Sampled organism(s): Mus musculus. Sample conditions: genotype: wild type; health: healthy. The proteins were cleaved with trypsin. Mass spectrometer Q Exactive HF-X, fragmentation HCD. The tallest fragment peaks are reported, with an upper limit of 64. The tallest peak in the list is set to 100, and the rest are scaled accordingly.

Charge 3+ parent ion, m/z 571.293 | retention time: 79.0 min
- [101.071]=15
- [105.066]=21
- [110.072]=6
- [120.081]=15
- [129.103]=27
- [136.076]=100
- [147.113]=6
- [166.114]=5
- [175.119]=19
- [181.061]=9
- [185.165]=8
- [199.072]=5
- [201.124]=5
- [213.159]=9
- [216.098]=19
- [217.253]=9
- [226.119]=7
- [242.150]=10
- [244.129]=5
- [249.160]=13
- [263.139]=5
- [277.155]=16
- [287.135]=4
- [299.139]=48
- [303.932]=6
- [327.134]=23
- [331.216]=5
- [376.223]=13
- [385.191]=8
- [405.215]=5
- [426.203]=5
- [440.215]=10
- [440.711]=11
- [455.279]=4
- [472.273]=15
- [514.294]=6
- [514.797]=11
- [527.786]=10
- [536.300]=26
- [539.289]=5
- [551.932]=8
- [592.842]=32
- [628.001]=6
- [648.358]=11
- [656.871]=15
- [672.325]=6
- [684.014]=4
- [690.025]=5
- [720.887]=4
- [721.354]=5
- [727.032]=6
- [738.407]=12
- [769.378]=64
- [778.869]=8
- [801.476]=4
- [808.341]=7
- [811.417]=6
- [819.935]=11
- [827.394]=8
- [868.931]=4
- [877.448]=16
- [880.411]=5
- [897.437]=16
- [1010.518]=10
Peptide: YYVLYIQPSC(cam)IHR
Reliability: 0.99
Modifications: carbamidomethylation on C10
Calculated mass: 1710.8552 Da
Matched intensity: 53%
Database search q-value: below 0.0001
Identified fragments:
101.07	immonium Q
110.07	immonium H
136.08	immonium Y
175.12	y1
185.17	VL-CO internal
213.16	VL internal
226.12	QP internal
242.15	IQ internal
249.16	LY-CO internal
263.14	YV internal
277.16	LY internal
299.14	a2
327.13	b2
376.22	YVL internal
385.19	y6++
405.22	YIQ internal
426.20	b3
440.22	y7-H2O++
440.71	y7-NH3++
539.29	b4
672.33	y5
769.38	y6
880.41	y7-NH3
897.44	y7
1010.52	y8